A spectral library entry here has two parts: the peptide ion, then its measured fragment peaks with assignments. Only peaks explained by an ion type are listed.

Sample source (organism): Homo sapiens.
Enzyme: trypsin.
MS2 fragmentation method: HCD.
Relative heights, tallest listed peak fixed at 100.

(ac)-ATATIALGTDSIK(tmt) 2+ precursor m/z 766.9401
(369.18 100.00) (b4-H2O)
(256.13 73.61) (internal TAT-H2O)
(197.09 57.85) (b2-H2O)
(230.17 56.20) (whole tag)
(286.14 51.05) (b3)
(376.28 48.43) (y1)
(215.10 41.57) (b2)
(268.13 40.91) (b3-H2O)
(387.19 30.74) (b4)
(482.26 29.94) (b5-H2O)
(576.39 26.12) (y3)
(215.14 12.40) (internal TI)
(849.49 11.52) (y6)
(489.36 10.91) (y2)
(173.09 9.22) (internal TA)
(145.10 8.68) (internal TA-CO)
(155.08 8.31) (internal TA-H2O)
(274.14 8.16) (internal TAT)
(187.14 7.69) (internal TI-CO)
Certainty: 99%